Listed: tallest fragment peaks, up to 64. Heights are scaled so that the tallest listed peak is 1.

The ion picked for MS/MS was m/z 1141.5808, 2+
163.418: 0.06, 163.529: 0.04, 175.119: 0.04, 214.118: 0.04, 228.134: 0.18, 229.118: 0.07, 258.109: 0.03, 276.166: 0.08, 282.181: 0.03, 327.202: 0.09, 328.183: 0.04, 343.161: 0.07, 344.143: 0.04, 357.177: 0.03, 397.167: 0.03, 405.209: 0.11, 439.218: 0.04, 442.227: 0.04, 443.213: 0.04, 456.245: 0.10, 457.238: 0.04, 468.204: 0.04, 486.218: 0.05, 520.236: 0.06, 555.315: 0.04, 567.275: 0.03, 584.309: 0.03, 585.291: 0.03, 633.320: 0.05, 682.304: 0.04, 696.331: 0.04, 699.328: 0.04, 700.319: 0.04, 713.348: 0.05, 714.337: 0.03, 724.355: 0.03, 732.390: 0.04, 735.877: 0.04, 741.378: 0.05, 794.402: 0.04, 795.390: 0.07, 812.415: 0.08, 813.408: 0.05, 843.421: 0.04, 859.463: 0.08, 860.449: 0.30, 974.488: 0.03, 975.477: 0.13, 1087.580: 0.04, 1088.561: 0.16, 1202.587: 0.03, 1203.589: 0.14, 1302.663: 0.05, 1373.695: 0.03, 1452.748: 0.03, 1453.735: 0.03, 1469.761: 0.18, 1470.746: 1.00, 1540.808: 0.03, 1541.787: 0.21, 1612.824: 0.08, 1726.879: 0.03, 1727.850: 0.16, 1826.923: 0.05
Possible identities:
1. LNVEVDAAPAVDLN(+0.98)QVLN(+0.98)ETR (prob. 99%)
Modifications: deamidation on N14 and deamidation on N18
Theoretical neutral mass: 2281.1438 Da
Precursor error: +1.4 ppm
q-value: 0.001
Protein: Keratin, type I cuticular Ha3-II (KRT33B, Q14525)
Measured neutral mass: 2281.147 Da
Residues the ladder does not order: L1-N2
Annotated peaks:
175.119: y1
276.166: y2
405.209: y3
520.236: y4
633.320: y5
732.390: y6
860.449: y7
975.477: y8
1088.561: y9
1203.589: y10
1302.663: y11
1373.695: y12
1470.746: y13
735.877: y13++
1541.787: y14
1612.824: y15
1727.850: y16
1826.923: y17
228.134: b2
327.202: b3
456.245: b4
555.315: b5
741.378: b7
812.415: b8
843.421: y7-NH3
1452.748: y13-H2O
1453.735: y13-NH3
439.218: b4-NH3
724.355: b7-NH3
794.402: b8-H2O
795.390: b8-NH3
214.118: internal NV
229.118: internal VE
258.109: internal DAA
343.161: internal NVE
357.177: internal LN(+0.98)Q
442.227: internal NVEV
443.213: internal VEVD

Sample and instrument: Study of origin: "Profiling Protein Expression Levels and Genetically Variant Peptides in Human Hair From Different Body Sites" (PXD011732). Sample organism: Homo sapiens. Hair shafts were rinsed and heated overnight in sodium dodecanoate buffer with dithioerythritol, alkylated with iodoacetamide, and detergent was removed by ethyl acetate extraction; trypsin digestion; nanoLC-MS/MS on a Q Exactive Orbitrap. Proteins were digested with trypsin. The measurements used Q Exactive as the mass spectrometer and HCD for fragmentation.